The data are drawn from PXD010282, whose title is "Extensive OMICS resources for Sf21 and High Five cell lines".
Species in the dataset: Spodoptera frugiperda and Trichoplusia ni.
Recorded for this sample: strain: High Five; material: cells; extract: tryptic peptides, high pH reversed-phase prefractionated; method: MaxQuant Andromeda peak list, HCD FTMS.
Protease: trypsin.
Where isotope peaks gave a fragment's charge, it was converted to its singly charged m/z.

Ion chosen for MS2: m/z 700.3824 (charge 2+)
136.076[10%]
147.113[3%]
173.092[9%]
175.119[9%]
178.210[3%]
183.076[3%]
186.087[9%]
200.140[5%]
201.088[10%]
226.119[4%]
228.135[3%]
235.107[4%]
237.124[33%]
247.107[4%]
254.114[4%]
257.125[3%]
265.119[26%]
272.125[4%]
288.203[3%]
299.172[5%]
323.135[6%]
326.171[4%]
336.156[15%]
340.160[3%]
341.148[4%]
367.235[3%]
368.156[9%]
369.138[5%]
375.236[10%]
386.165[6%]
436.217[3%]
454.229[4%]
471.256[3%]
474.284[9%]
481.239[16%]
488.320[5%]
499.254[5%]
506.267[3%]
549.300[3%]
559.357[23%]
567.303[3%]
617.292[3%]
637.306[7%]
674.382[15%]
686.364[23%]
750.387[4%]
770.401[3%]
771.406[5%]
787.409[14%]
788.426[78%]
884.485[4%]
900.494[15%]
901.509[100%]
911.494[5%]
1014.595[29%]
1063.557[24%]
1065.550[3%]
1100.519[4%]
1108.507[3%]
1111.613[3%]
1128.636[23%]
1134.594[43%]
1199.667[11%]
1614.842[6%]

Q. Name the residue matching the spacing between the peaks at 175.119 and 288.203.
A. The difference is 113.084, which corresponds to leucine or isoleucine (L/I), residue mass 113.084.

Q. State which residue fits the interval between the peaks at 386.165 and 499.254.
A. The gap amounts to 113.089; the matching residue is leucine or isoleucine (L/I) at residue mass 113.084.

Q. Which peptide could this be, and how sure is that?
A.
#1 EAANLLNDALSIR [99%]

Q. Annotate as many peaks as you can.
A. 175.12 (y(1)), 288.20 (y(2)), 375.24 (y(3)), 488.32 (y(4)), 559.36 (y(5)), 674.38 (y(6)), 788.43 (y(7)), 901.51 (y(8)), 1014.60 (y(9)), 1128.64 (y(10)), 1199.67 (y(11)), 201.09 (b(2)), 272.13 (b(3)), 386.17 (b(4)), 499.25 (b(5)), 771.41 (y(7)-NH3), 884.49 (y(8)-NH3), 1111.61 (y(10)-NH3), 183.08 (b(2)-H2O), 254.11 (b(3)-H2O), 368.16 (b(4)-H2O), 369.14 (b(4)-NH3), 481.24 (b(5)-H2O), 173.09 (a(2)), 471.26 (a(5)), 186.09 (AN internal), 200.14 (NL-CO internal), 228.14 (NL internal), 257.13 (AAN internal), 299.17 (ANL internal)